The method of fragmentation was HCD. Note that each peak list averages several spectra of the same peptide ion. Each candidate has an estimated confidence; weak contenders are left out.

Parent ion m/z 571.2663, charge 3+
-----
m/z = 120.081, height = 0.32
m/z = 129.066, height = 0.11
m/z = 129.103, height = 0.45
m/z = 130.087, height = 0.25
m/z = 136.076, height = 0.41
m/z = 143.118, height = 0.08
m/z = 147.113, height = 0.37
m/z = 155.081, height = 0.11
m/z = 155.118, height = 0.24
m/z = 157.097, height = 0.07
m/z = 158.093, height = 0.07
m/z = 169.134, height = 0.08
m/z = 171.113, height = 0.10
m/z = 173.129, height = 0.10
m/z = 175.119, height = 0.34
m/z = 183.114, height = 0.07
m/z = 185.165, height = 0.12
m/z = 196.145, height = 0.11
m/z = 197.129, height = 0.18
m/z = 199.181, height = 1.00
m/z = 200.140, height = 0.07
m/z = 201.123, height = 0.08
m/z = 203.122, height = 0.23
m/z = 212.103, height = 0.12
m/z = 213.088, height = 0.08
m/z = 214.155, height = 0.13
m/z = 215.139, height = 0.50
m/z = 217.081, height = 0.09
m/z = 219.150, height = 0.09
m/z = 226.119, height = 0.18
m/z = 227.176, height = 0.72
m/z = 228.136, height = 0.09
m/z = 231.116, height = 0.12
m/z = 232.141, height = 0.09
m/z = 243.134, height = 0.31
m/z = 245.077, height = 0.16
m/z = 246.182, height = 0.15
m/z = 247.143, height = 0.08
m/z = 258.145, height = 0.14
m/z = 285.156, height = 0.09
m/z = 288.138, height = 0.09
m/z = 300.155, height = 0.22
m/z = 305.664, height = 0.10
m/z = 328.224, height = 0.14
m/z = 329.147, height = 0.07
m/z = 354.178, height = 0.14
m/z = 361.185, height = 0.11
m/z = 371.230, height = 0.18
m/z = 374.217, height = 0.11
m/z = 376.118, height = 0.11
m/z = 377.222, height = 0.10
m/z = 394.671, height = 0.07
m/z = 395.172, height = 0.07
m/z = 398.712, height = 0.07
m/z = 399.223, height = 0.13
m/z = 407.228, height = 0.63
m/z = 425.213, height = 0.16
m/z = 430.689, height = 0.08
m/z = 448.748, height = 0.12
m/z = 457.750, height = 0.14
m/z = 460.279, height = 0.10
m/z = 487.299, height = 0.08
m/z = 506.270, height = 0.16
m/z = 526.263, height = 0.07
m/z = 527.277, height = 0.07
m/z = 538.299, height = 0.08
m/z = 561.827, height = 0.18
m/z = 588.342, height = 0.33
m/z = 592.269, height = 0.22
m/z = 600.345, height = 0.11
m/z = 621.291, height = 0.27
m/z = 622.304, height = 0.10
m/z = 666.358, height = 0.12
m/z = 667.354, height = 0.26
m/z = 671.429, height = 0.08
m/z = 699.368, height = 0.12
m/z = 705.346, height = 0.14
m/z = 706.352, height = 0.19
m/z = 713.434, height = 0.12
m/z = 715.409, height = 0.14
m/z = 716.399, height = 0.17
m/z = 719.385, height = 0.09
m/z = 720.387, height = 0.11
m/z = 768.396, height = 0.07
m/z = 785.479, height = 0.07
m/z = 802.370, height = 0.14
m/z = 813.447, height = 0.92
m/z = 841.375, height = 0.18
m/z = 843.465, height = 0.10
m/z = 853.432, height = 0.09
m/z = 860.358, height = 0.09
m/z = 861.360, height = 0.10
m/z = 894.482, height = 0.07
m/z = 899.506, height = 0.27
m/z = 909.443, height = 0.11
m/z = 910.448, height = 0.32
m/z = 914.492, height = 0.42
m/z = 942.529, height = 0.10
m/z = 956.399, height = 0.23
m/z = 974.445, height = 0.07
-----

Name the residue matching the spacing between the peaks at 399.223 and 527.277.
The spacing comes out at 128.054. That corresponds to glutamine (Q), residue mass 128.059.

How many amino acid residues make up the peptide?
It contains 15 residues.

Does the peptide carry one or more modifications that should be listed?
No modifications to list.

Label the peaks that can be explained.
y(1) at 147.113; y(2) at 246.182; y(3) at 377.222; y(5) at 621.291; y(7) at 841.375; y(8) at 956.399; b(2) at 243.134; b(3) at 300.155; b(4) at 399.223; b(5) at 527.277; y(1)-H2O at 129.103; y(1)-NH3 at 130.087; a(2) at 215.139; a(4) at 371.230; internal GVQ at 285.156; internal DEM at 376.118; Imm-Y at 136.076; y(5) M+1 at 622.304

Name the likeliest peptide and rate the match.
#1 LEGVQTQDGYDEMVK (very high, 99%)

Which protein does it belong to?
Intermembrane transport lipoprotein PqiC (pqiC, P0AB10), residues 152 to 166.